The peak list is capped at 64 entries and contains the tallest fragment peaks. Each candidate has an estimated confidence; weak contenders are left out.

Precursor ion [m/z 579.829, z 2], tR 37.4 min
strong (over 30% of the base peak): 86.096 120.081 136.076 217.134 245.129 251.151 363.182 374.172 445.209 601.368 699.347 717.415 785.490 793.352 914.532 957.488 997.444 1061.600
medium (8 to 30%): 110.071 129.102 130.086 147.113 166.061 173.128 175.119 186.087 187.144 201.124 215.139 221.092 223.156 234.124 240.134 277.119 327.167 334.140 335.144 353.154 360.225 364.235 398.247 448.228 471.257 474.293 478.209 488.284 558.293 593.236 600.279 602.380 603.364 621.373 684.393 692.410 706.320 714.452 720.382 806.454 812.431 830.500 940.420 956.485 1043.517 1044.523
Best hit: PFEAIIQNVK 0.99
Mods: none
Calculated mass: 1157.6445 Da
Explained intensity: 42%
Observed mass: 1157.643 Da
Marked peaks: 86.096 L/I immonium; 120.081 F immonium; 129.102 y1-H2O; 130.086 y1-NH3; 147.113 y1; 217.134 a2; 245.129 b2; 277.119 int(FE); 360.225 y3; 374.172 b3; 445.209 b4; 471.257 y4-NH3; 488.284 y4; 558.293 b5; 601.368 y5; 714.452 y6; 785.490 y7; 914.532 y8; 1061.600 y9

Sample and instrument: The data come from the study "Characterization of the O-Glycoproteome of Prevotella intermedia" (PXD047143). Derived from Prevotella intermedia ATCC 25611 = DSM 20706. Digestion was done with trypsin. MS instrument: Orbitrap Fusion Lumos | fragmentation: HCD.